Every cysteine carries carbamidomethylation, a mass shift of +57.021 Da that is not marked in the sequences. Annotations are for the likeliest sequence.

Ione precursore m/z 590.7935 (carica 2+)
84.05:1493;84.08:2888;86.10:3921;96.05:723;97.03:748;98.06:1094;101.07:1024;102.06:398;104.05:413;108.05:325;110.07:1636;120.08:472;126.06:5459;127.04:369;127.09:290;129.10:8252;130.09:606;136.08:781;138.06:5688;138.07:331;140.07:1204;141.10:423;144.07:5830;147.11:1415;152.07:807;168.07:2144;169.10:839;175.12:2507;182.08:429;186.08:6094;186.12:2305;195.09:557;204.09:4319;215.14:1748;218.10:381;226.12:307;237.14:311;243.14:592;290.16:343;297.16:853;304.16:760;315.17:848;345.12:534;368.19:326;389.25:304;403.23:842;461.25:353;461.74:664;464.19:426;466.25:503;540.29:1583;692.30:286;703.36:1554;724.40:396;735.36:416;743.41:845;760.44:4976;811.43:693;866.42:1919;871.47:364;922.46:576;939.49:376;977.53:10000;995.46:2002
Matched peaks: [(175.12, "y1 +R"), (304.16, "y2 +E"), (403.23, "y3 +V"), (540.29, "y4 +H"), (703.36, "y5 +Y"), (866.42, "y6 +Y"), (995.46, "y7 +E"), (186.12, "b2 +GK"), (315.17, "b3 +E"), (169.10, "b2-NH3"), (297.16, "b3-H2O"), (84.05, "immonium E-H2O"), (84.08, "immonium K-NH3"), (102.06, "immonium E"), (110.07, "immonium H"), (136.08, "immonium Y")]
Call: GKEYYHVER
Estimated confidence: confident, 99%
Molecular formula: C53H77N15O16
Precursor error: +4.4 ppm
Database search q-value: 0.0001
Source protein: Similar to second small heat shock protein (Hsp2, Q1Q6Q3)
Location: 109-117
Organism: Kuenenia stuttgartiensis
Precursor neutral mass: 1179.572 Da
Residues whose order the peaks leave open: G1-K2
Looks chimeric with: IEQSSFTNKK [z=2] - y1 147.11, b2 243.14, y3 389.25, y6 724.40, y7 811.43, y8 939.49

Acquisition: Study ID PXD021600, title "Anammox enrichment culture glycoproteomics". Species in the dataset: Candidatus Kuenenia stuttgartensis and Candidatus Brocadia sapporoensis. Experimental condition: material: enrichment culture biomass. Digestion enzyme: trypsin. Which instrument and fragmentation? Q Exactive and HCD.